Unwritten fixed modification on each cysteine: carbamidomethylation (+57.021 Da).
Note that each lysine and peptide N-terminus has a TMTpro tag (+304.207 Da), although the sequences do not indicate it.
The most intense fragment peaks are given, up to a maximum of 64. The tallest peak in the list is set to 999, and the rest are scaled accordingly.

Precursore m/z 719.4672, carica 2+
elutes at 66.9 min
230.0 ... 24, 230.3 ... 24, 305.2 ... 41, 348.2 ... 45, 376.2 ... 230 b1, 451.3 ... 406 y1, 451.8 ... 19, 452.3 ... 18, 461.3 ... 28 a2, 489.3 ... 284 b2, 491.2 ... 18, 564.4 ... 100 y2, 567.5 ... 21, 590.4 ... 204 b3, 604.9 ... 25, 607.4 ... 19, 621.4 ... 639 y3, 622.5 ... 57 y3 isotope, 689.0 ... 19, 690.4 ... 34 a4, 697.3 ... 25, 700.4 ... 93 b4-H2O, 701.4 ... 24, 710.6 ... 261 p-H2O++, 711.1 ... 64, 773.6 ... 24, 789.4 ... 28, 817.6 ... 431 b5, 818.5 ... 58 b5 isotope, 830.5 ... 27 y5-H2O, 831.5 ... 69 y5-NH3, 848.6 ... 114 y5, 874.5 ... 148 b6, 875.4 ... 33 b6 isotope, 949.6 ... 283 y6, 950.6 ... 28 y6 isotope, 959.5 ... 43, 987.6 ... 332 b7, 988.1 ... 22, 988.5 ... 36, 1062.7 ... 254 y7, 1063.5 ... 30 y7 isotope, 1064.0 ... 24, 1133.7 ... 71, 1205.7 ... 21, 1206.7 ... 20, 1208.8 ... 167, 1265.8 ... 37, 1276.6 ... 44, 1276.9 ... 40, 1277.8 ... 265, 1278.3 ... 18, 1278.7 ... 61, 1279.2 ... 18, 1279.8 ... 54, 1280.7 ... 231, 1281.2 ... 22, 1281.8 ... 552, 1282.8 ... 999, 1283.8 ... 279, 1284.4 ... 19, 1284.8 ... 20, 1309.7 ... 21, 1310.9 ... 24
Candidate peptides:
1) ALTQVGLK: 0.99
Formula: C53[13C]14H118N12[15N]4O17
Precursor error: -0.9 ppm
Share of listed intensity explained: 54%
Bond coverage: 6 of 7

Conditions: The sample was obtained from Streptomyces formicae. The study examines how the formicamycin biosynthetic gene cluster in Streptomyces formicae is regulated by its pathway-specific regulators, including the redox-sensitive MarR-family repressor ForJ. Whole-cell proteomics compared wild type with a forJ deletion mutant grown on solid medium, using TMT16plex multiplexing with high-pH reversed-phase fractionation. Experimental condition: material: whole-cell biomass; medium: SFM agar; time: 5 days growth. Digested with trypsin. Recorded with CID fragmentation (instrument: Orbitrap Eclipse). Low-resolution MS/MS; allow 0.5 m/z on fragment masses.